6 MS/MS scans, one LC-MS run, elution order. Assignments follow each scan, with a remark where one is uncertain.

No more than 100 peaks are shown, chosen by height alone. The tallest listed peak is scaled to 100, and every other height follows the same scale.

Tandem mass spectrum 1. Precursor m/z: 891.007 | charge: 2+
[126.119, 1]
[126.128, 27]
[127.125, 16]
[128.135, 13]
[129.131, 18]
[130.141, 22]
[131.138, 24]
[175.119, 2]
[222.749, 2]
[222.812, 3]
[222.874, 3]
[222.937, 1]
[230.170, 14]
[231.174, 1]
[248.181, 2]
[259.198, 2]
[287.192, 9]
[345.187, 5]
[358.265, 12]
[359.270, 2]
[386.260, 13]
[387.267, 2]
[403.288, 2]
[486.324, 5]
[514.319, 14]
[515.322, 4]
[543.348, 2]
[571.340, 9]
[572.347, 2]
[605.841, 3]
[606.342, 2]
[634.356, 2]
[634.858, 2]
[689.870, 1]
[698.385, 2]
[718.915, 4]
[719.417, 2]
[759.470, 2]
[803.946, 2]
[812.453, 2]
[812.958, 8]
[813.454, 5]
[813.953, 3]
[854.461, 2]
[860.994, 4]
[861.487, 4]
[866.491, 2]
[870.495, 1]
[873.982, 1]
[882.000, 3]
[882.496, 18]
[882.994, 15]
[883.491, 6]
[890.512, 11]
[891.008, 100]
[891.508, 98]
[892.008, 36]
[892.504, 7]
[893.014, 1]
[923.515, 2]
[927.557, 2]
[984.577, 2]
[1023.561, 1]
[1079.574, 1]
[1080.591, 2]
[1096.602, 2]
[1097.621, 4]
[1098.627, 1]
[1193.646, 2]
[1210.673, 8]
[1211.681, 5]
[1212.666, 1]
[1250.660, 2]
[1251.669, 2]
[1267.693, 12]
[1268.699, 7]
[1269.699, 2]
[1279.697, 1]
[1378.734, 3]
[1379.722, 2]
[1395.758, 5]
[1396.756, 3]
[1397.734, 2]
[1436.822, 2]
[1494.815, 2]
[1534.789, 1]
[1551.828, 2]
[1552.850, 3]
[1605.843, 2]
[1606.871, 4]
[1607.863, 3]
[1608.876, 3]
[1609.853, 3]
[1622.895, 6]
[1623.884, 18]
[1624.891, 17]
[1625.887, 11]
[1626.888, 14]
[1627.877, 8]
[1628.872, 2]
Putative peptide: (+229.16)-GVQGP(+15.99)P(+15.99)GPAGK(+229.16)P(+15.99)GR
Certainty: 75%
Other candidates: nothing close
Precursor neutral mass: 1779.999 Da
Peaks accounted for:
126.12 → reporter
126.13 → reporter
127.13 → reporter
128.14 → reporter
129.13 → reporter
130.14 → reporter
131.14 → reporter
175.12 → y1
230.17 → intact tag
231.17 → intact tag+i
259.20 → a1
287.19 → b1
345.19 → y3
358.27 → a2
359.27 → a2+i
386.26 → b2
387.27 → b2+i
486.32 → a3
514.32 → b3
515.32 → b3+i
543.35 → a4
571.34 → b4
572.35 → b4+i
605.84 → y10^2
606.34 → y10^2+i
634.36 → y11^2
634.86 → y11^2+i
689.87 → y12-NH3^2
698.39 → y12^2
718.92 → b11^2
719.42 → b11^2+i
759.47 → y5
803.95 → b13^2
854.46 → b7
882.00 → p-H2O^2
882.50 → p-NH3^2
882.99 → p-NH3^2+i
883.49 → p-NH3^2+2i
891.01 → p^2
891.51 → p^2+i
892.01 → p^2+2i
892.50 → p^2+3i
927.56 → y7
984.58 → y8
1079.57 → b10
1080.59 → y9-NH3
1097.62 → y9
1098.63 → y9+i
1193.65 → y10-NH3
1210.67 → y10
1211.68 → y10+i
1250.66 → y11-NH3
1251.67 → y11-NH3+i
1267.69 → y11
1268.70 → y11+i
1269.70 → y11+2i
1378.73 → y12-NH3
1395.76 → y12
1396.76 → y12+i
1436.82 → b11
1494.82 → y13
1606.87 → b13
1607.86 → b13+i
1608.88 → b13+2i

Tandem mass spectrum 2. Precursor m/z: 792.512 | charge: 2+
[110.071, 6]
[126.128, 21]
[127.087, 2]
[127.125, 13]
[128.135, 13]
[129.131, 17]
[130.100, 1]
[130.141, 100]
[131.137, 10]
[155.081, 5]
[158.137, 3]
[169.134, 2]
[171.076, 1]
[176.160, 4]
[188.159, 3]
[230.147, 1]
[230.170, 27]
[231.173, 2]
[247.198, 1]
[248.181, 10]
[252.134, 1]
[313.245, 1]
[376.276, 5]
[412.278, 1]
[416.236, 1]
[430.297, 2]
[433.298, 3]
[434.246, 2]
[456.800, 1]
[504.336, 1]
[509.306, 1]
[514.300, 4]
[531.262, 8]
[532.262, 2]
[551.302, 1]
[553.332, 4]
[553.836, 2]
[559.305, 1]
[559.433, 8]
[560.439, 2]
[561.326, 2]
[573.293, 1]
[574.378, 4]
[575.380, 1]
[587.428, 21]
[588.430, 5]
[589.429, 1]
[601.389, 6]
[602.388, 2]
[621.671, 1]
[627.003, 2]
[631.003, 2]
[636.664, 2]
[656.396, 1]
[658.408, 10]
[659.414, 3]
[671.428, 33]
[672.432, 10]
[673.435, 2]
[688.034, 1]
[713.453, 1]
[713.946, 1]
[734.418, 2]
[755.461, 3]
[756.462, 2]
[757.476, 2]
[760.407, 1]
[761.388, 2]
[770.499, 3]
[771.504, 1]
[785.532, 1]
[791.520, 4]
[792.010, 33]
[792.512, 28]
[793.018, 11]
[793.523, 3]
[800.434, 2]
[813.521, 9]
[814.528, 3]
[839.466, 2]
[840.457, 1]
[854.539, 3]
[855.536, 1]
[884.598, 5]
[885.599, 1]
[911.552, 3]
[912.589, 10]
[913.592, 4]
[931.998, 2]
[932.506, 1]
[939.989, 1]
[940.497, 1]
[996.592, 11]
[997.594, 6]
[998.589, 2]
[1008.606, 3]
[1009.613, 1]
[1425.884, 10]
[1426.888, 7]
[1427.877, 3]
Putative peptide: (+229.16)-K(+229.16)PEVPPTK(+229.16) via the M+1 peak
Certainty: 99%
Other candidates: nothing close
Calculated mass: 1582.0063 Da
Intensity explained: 72%
Bond coverage: 5 of 7
Precursor neutral mass: 1583.009 Da (M+1 peak)
Peaks accounted for:
126.13 → reporter
127.13 → reporter
128.14 → reporter
129.13 → reporter
130.14 → reporter
131.14 → reporter
230.17 → intact tag
231.17 → intact tag+i
376.28 → y1
456.80 → b4^2
559.43 → a1
560.44 → a1+i
574.38 → y3
575.38 → y3+i
587.43 → b1
588.43 → b1+i
589.43 → b1+2i
671.43 → y4
672.43 → y4+i
673.44 → y4+2i
770.50 → y5
771.50 → y5+i
785.53 → a3
792.01 → p^2
792.51 → p^2+i
793.02 → p^2+2i
793.52 → p^2+3i
813.52 → b3
814.53 → b3+i
884.60 → a4
885.60 → a4+i
912.59 → b4
913.59 → b4+i
996.59 → y7
997.59 → y7+i
998.59 → y7+2i

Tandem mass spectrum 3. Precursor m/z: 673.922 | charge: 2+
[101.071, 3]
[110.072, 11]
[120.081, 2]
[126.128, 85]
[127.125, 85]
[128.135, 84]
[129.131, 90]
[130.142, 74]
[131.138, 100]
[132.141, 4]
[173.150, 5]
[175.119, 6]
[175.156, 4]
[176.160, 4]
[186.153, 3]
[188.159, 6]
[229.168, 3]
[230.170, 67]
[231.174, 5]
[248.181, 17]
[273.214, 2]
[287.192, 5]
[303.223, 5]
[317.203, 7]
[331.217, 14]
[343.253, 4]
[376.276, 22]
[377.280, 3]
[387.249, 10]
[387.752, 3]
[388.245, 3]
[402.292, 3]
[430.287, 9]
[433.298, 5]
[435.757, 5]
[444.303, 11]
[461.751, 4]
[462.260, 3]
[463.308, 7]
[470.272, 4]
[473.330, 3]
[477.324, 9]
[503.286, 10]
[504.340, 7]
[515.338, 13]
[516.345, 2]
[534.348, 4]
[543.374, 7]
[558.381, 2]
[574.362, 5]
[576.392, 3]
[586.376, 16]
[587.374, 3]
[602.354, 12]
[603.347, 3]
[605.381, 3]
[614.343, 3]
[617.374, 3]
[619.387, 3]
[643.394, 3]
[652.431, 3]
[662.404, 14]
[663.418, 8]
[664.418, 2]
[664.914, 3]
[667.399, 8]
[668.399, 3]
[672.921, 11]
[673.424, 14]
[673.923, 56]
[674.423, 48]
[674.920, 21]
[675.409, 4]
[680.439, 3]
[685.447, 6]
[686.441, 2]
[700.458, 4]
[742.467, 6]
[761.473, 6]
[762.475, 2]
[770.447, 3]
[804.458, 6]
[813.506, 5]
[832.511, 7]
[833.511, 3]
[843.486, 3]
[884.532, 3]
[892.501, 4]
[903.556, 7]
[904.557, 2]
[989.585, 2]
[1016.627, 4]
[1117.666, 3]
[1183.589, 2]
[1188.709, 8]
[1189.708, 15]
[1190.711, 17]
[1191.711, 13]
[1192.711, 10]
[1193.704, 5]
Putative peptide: (+229.16)-TLAAVGAASK(+229.16)
Certainty: 99%
Other candidates: nothing close
Calculated mass: 1345.8335 Da
Intensity explained: 72%
Bond coverage: 9 of 9
Precursor neutral mass: 1345.829 Da
Peaks accounted for:
126.13 → reporter
127.13 → reporter
128.14 → reporter
129.13 → reporter
130.14 → reporter
131.14 → reporter
132.14 → reporter+i
230.17 → intact tag
231.17 → intact tag+i
303.22 → a1
331.22 → b1
376.28 → y1
377.28 → y1+i
444.30 → b2
463.31 → y2
515.34 → b3
516.35 → b3+i
534.35 → y3
558.38 → a4
586.38 → b4
587.37 → y4-H2O
605.38 → y4
662.40 → y5
664.91 → p-H2O^2
673.92 → p^2
674.42 → p^2+i
674.92 → p^2+2i
685.45 → b5
742.47 → b6
761.47 → y6
762.48 → y6+i
813.51 → b7
832.51 → y7
833.51 → y7+i
884.53 → b8
903.56 → y8
904.56 → y8+i
1016.63 → y9

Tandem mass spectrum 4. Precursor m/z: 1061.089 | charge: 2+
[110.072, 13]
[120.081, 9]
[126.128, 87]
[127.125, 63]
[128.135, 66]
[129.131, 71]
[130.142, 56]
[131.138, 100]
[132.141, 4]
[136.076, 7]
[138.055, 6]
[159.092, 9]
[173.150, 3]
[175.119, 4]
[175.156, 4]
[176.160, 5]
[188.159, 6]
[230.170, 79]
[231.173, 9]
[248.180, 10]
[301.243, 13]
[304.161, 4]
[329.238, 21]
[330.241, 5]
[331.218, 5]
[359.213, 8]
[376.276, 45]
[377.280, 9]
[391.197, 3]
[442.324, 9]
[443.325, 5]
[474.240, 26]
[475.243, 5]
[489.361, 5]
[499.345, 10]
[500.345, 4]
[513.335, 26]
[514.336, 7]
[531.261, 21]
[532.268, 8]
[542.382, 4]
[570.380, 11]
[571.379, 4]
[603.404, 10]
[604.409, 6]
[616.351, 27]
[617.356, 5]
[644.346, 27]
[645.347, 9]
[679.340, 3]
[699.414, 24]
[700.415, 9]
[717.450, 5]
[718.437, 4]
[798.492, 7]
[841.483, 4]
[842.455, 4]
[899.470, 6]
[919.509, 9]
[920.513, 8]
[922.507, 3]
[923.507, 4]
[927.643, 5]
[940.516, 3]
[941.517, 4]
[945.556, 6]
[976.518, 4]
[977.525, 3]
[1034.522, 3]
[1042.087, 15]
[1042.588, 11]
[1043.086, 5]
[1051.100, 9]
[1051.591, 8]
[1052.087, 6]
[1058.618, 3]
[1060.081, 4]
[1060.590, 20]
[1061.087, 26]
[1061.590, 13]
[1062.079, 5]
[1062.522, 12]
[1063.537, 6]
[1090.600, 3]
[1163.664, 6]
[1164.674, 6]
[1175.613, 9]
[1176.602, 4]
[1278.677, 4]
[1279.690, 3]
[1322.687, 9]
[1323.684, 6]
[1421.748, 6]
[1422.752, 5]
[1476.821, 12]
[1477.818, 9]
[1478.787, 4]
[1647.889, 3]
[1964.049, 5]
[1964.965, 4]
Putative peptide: (+229.16)-EDGLPTGYLFVWHK(+229.16) via the M+1 peak
Certainty: 99%
Other candidates: nothing close
Calculated mass: 2119.1508 Da
Intensity explained: 74%
Bond coverage: 11 of 13
Precursor neutral mass: 2120.163 Da (M+1 peak)
Peaks accounted for:
110.07 → imm H
120.08 → imm F
126.13 → reporter
127.13 → reporter
128.14 → reporter
129.13 → reporter
130.14 → reporter
131.14 → reporter
132.14 → reporter+i
136.08 → imm Y
159.09 → imm W
230.17 → intact tag
231.17 → intact tag+i
331.22 → a1
359.21 → b1
376.28 → y1
377.28 → y1+i
474.24 → b2
475.24 → b2+i
513.34 → y2
514.34 → y2+i
531.26 → b3
532.27 → b3+i
616.35 → a4
617.36 → a4+i
644.35 → b4
645.35 → b4+i
699.41 → y3
700.42 → y3+i
798.49 → y4
842.46 → b6
899.47 → b7
945.56 → y5
1060.59 → p^2
1061.09 → p^2+i
1061.59 → p^2+2i
1175.61 → b9
1322.69 → b10
1323.68 → b10+i
1421.75 → b11
1422.75 → b11+i
1476.82 → y10
1477.82 → y10+i

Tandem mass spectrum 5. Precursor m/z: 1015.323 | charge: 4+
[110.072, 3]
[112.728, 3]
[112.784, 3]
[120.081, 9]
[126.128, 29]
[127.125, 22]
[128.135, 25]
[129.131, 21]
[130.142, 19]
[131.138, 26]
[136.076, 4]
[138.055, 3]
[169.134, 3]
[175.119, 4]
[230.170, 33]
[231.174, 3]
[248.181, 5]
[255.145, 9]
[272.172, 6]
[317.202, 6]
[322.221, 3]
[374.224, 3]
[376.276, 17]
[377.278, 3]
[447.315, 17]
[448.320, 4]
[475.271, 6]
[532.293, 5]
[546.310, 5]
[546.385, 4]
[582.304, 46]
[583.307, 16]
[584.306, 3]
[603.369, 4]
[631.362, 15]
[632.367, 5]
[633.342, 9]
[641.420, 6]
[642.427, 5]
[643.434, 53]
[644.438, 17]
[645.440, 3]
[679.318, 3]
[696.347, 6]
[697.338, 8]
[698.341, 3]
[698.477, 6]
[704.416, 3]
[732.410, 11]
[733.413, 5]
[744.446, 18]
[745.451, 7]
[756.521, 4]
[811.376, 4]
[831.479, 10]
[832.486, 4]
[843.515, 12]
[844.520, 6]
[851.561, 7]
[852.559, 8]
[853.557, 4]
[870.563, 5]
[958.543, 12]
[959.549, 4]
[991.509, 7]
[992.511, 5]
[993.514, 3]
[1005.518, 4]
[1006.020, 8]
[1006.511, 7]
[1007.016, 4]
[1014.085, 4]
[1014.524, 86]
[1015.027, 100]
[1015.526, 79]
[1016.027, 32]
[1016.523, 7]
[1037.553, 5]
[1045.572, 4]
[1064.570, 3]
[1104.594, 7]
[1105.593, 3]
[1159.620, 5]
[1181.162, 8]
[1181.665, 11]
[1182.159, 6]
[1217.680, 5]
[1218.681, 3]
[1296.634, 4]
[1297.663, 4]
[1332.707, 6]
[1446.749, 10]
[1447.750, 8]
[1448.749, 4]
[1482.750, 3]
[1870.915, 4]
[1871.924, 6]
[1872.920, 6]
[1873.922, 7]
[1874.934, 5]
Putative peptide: (+229.16)-STNVIVDSGGFDELGGLLK(+229.16)PTVASQNQNLPVAK(+229.16) via the M+2 peak
Certainty: 99%
Other candidates: nothing close
Calculated mass: 4055.2511 Da
Intensity explained: 40%
Bond coverage: 15 of 32
Precursor neutral mass: 4057.263 Da (M+2 peak)
Peaks accounted for:
120.08 → imm F
126.13 → reporter
127.13 → reporter
128.14 → reporter
129.13 → reporter
130.14 → reporter
131.14 → reporter
230.17 → intact tag
231.17 → intact tag+i
317.20 → b1
322.22 → y4^2
376.28 → y1
377.28 → y1+i
447.32 → y2
448.32 → y2+i
532.29 → b3
546.39 → y3
584.31 → int(PTVASQ)
603.37 → a4
631.36 → b4
632.37 → b4+i
643.43 → y4
644.44 → y4+i
645.44 → y4+2i
744.45 → b5
745.45 → b5+i
756.52 → y5
843.52 → b6
844.52 → b6+i
870.56 → y6
958.54 → b7
959.55 → b7+i
1045.57 → b8
1159.62 → b10
1181.16 → b19^2
1181.67 → b19^2+i
1182.16 → b19^2+2i

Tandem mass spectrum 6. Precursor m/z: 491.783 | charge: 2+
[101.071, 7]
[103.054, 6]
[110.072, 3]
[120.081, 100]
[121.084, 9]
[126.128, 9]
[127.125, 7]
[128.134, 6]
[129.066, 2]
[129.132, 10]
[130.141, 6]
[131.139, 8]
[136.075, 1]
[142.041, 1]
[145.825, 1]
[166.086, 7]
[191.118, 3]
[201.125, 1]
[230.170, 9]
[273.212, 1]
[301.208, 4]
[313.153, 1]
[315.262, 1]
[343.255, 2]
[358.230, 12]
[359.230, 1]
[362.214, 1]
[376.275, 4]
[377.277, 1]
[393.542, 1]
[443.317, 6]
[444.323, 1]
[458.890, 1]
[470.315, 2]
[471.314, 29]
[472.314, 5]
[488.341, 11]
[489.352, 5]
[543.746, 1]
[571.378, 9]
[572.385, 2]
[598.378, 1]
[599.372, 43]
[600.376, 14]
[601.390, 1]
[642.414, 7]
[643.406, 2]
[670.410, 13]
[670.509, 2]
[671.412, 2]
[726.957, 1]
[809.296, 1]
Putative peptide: (+229.16)-AGLQAFF
Certainty: 98%
Other candidates: nothing close
Calculated mass: 981.5487 Da
Intensity explained: 85%
Bond coverage: 6 of 6
Precursor neutral mass: 981.551 Da
Peaks accounted for:
101.07 → imm Q
120.08 → imm F
121.08 → imm F+i
126.13 → reporter
127.13 → reporter
128.13 → reporter
129.13 → reporter
130.14 → reporter
131.14 → reporter
166.09 → y1
230.17 → intact tag
273.21 → a1
301.21 → b1
313.15 → y2
358.23 → b2
359.23 → b2+i
443.32 → a3
444.32 → a3+i
471.31 → b3
472.31 → b3+i
571.38 → a4
572.39 → a4+i
599.37 → b4
600.38 → b4+i
642.41 → a5
670.41 → b5
671.41 → b5+i

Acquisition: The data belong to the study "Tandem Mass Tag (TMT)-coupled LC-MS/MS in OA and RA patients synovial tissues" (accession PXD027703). Derived from Homo sapiens. Digested with trypsin. Fragment spectra were generated by HCD and measured on Q Exactive.